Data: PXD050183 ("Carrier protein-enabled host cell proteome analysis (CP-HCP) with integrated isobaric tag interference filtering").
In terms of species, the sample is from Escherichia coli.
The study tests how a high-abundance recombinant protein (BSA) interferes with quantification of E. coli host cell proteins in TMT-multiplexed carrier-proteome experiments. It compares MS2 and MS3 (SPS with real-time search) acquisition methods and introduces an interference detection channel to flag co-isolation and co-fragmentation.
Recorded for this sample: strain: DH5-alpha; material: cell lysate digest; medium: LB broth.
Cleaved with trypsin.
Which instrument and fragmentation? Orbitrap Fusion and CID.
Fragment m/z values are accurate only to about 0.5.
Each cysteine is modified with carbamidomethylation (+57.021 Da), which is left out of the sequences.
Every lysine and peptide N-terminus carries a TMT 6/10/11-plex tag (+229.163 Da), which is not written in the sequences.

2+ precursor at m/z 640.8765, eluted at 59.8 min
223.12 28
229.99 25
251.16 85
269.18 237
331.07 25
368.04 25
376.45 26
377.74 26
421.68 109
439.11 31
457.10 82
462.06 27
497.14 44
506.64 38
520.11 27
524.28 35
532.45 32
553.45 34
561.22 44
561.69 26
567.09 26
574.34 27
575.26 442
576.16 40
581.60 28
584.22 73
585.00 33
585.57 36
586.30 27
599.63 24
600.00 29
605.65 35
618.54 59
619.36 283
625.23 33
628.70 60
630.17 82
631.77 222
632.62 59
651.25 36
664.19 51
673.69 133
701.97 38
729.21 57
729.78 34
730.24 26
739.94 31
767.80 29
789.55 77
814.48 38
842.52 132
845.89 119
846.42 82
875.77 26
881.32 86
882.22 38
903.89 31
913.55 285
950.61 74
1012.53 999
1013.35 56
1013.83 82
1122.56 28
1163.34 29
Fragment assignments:
- 251.16: y2-H2O
- 269.18: y2
- 575.26: b9++
- 630.17: b4
- 631.77: precursor-H2O++
- 842.52: b6
- 913.55: b7
- 950.61: y9
- 1012.53: b8
- 1013.35: b8 iso1
Shortlist:
1. TPSDVLAVHL, 99%
Mods: only the fixed ones | Precursor mass error: +3.6 ppm | Share of listed intensity explained: 50% | Bonds covered: 6 of 9 | Protein match: Phosphoenolpyruvate carboxylase (ppc, Q8X743) | Location: 479-488 | Neutral mass: 1279.738 Da | Residues the ladder does not order: P2-D4, V5-L6